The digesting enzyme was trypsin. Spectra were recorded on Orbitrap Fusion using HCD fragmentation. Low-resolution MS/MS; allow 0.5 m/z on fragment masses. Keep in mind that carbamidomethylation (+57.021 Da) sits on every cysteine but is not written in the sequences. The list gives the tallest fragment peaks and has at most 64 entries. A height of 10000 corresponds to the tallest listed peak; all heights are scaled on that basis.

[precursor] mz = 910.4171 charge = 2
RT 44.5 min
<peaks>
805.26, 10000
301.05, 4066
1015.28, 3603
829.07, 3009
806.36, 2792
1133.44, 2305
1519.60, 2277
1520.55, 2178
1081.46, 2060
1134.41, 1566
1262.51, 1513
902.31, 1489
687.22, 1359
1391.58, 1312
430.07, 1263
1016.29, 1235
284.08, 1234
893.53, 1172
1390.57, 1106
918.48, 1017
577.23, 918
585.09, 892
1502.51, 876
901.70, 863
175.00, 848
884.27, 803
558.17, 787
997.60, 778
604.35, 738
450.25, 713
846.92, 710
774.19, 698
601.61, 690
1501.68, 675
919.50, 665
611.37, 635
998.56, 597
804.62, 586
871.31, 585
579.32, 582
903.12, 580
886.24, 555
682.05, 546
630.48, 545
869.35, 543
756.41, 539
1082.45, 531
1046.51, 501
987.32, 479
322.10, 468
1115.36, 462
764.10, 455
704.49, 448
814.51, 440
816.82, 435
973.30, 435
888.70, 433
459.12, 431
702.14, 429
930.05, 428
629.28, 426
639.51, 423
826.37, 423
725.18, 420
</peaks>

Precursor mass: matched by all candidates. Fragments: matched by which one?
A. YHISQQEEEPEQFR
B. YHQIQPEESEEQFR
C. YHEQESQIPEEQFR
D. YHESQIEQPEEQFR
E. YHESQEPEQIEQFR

C fits best. Series b and y, matched ions: 11 for A, 9 for B, 19 for C, 11 for D and 12 for E.

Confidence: almost certain
Fragment annotation:
- y6, 805.26
- b2, 301.05
- b8, 1015.28
- y13++, 829.07
- y6 M+1, 806.36
- y9, 1133.44
- y12, 1519.60
- y12 M+1, 1520.55
- y9 M+1, 1134.41
- y10, 1262.51
- b7, 902.31
- b5, 687.22
- b3, 430.07
- b8 M+1, 1016.29
- y11, 1390.57
- y7, 918.48
- y12-NH3, 1502.51
- y1, 175.00
- b7-H2O, 884.27
- b4, 558.17
- y3, 450.25
- b6, 774.19
- y12-H2O, 1501.68
- y7 M+1, 919.50
- y4, 579.32
- b7 M+1, 903.12
- y8, 1046.51
- a8, 987.32
- y2, 322.10
- y9-H2O, 1115.36